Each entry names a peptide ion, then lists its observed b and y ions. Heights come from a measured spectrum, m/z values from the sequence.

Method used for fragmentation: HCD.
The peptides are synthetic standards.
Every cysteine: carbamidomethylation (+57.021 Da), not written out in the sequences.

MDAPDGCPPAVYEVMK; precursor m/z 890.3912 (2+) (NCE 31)
147.113 13 y1
247.075 32 b2
278.153 13 y2
318.112 17 b3
377.222 8 y3
415.165 3 b4
468.747 1 y8²⁺
506.264 6 y4
517.273 6 y9²⁺
530.192 2 b5
587.213 4 b6
669.328 11 y5
683.312 1 y12²⁺
731.839 11 y13²⁺
747.244 7 b7
767.357 2 y14²⁺
768.396 6 y6
839.433 5 y7
936.486 15 y8
1012.386 1 b10
1033.539 100 y9
1111.455 1 b11
1193.569 5 y10
1250.591 7 y11
1365.618 5 y12
1462.671 9 y13

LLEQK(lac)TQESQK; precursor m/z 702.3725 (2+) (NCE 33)
147.113 22 y1
227.175 77 b2
275.171 13 y2
310.156 7 y5²⁺
356.218 10 b3
362.203 47 y3
460.738 6 y7²⁺
484.277 6 b4
491.246 33 y4
619.305 31 y5
684.393 9 b5
720.352 100 y6
920.468 62 y7
1048.527 34 y8
1177.570 78 y9
1290.654 7 y10

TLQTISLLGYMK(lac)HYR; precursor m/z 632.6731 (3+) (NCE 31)
175.119 53 y1
215.139 95 b2
238.124 20 y3²⁺
338.182 24 y2
343.198 14 b3
403.703 13 y5²⁺
475.241 38 y3
513.745 64 y7²⁺
557.329 9 b5
570.287 62 y8²⁺
626.829 21 y9²⁺
670.345 47 y10²⁺
675.357 24 y4
777.411 4 y12²⁺
806.398 6 y5
841.440 12 y13²⁺
969.461 38 y6
1026.483 100 y7
1090.614 3 b10
1139.567 65 y8
1252.651 17 y9
1339.683 29 y10
1553.814 20 y12

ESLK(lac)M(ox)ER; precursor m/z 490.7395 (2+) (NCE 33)
175.119 51 y1
217.082 5 b2
304.162 3 y2
330.166 11 b3
426.218 10 y6²⁺
651.313 100 y4
851.429 9 y6

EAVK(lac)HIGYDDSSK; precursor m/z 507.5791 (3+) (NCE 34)
147.113 28 y1
201.087 10 b2
234.145 19 y2
321.177 38 y3
357.651 2 y6²⁺
436.204 27 y4
442.703 1 y8²⁺
485.753 3 b8²⁺
500.271 1 b4
511.233 37 y9²⁺
551.231 37 y5
611.291 50 y10²⁺
637.330 2 b5
660.825 10 y11²⁺
696.344 4 y12²⁺
714.294 21 y6
771.316 100 y7
884.400 57 y8
1021.458 29 y9
1221.575 2 y10

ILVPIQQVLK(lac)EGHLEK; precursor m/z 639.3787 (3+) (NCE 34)
147.113 13 y1
227.175 100 b2
276.155 4 y2
326.244 7 b3
389.239 8 y3
513.285 2 y8²⁺
526.298 6 y4
583.320 17 y5
690.878 5 y11²⁺
712.362 20 y6
795.946 40 y13²⁺
845.480 15 y14²⁺
912.479 25 y7
1025.563 36 y8
1124.631 23 y9
1252.690 21 y10
1380.748 13 y11
1493.832 4 y12